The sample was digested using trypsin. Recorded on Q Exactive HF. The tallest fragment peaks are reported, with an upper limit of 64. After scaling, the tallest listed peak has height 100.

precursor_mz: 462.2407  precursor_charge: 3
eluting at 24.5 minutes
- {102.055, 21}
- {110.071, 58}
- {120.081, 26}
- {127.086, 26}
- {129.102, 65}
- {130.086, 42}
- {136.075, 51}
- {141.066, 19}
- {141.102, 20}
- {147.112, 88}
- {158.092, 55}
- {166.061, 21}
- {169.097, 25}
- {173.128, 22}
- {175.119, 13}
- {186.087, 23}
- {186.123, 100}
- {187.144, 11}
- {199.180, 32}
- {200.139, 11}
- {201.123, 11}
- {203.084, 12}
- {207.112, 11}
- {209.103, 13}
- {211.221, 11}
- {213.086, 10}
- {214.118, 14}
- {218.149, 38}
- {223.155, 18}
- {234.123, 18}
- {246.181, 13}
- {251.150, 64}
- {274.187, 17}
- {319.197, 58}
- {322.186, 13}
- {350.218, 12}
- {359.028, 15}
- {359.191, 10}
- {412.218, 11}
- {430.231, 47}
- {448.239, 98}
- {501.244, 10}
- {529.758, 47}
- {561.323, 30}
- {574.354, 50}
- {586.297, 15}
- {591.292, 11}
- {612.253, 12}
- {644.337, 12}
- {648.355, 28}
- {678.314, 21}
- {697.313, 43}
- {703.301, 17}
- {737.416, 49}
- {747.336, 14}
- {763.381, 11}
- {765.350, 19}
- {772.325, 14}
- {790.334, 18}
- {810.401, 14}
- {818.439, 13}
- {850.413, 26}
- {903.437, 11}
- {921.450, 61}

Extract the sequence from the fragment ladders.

Taking the precursor at m/z 462.2407 with its charge of 3+, we get a neutral mass of 1383.700 Da.

y fragments, read from the C-terminus, starting with one water and one proton (19.018):
y1 147.112: +128.094 = K
y2 218.149: +71.037 = A
y3 319.197: +101.048 = T
y4 448.239: +129.042 = E
y5 561.323: +113.084 = L/I
y6 648.355: +87.032 = S
y7 763.381: +115.026 = D
y8 850.413: +87.032 = S
y9 921.450: +71.037 = A
End of the y ladder to MH+: 463.26 = an unread stretch

Putting the steps together: <gap 463.26>ASDSLETAK. This is not a full sequence. L is written for L/I.

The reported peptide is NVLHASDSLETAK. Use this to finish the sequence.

NVLH weighs 463.254, for the gap of 463.26.
The peptide's calculated mass is 1383.699 Da.

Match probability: 99%
Fragment annotation: 102.055 = imm. E; 110.071 = imm. H; 129.102 = y1-H2O+; 130.086 = y1-NH3+; 147.112 = y1+; 186.123 = a2+; 200.139 = y2-H2O+; 201.123 = y2-NH3+; 209.103 = internal-HA; 214.118 = b2+; 218.149 = y2+; 223.155 = internal-LH-CO; 251.150 = internal-LH; 319.197 = y3+; 322.186 = internal-LHA; 350.218 = internal-VLH; 430.231 = y4-H2O+; 448.239 = y4+; 529.758 = y10++; 561.323 = y5+; 586.297 = y11++; 648.355 = y6+; 763.381 = y7+; 850.413 = y8+; 903.437 = y9-H2O+; 921.450 = y9+